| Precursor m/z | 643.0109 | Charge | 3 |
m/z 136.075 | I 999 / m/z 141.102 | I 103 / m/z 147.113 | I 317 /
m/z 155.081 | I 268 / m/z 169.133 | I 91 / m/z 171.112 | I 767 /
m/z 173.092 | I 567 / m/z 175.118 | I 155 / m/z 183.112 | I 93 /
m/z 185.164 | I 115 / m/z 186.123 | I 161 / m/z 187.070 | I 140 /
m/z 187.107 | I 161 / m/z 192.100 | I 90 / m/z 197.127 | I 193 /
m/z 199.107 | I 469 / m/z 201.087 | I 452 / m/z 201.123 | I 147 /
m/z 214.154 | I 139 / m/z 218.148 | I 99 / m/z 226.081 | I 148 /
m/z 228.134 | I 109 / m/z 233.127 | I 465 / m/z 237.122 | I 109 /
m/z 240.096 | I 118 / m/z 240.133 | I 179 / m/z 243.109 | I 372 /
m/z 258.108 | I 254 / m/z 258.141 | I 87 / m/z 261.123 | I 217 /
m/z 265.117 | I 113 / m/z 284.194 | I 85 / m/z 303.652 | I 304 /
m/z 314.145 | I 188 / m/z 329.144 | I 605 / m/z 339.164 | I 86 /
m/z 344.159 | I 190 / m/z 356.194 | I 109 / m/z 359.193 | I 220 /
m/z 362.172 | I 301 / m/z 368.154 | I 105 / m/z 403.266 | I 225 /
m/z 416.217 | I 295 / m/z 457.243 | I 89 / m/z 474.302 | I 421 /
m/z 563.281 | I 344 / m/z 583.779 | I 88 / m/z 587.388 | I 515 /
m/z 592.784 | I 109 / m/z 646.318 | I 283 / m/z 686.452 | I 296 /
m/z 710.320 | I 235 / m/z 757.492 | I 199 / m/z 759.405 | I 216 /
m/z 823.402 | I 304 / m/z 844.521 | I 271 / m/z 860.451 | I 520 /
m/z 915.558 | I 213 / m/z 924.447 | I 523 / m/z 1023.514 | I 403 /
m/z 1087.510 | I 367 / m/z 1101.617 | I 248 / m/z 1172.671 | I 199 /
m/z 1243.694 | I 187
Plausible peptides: {"AEQINQAAGEASAVLAK[+57.0215]AK": "85%"}
PTMs: carbamidomethylation on K17
Formula: C81H139N25O29
Calculated mass: 1926.0171 Da
Backbone bonds with an ion: 14 of 18
Protein's organism: Homo sapiens
What each peak is:
- b_3, 329.144
- a_2, 173.092
- y_5, 587.388
- b_2, 201.087
- y_4, 474.302
- y_1, 147.113
- y_6, 686.452
- y_8, 844.521
- int. AGE, 258.108
- y_11, 1101.617
- y_3, 403.266
- y_9, 915.558
- y_12, 1172.671
- y_7, 757.492
- int. NQA, 314.145
- y_13, 1243.694
- y_2-NH3, 201.123
- int. AGE-H2O, 240.096
- int. QIN, 356.194
- y_2, 218.148
- int. AVL, 284.194

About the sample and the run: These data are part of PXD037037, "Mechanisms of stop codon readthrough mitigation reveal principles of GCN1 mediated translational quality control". The study's record names Caenorhabditis elegans and Homo sapiens. The proteins were cleaved with trypsin. Mass spectrometer: Q Exactive HF. Fragmentation method: HCD.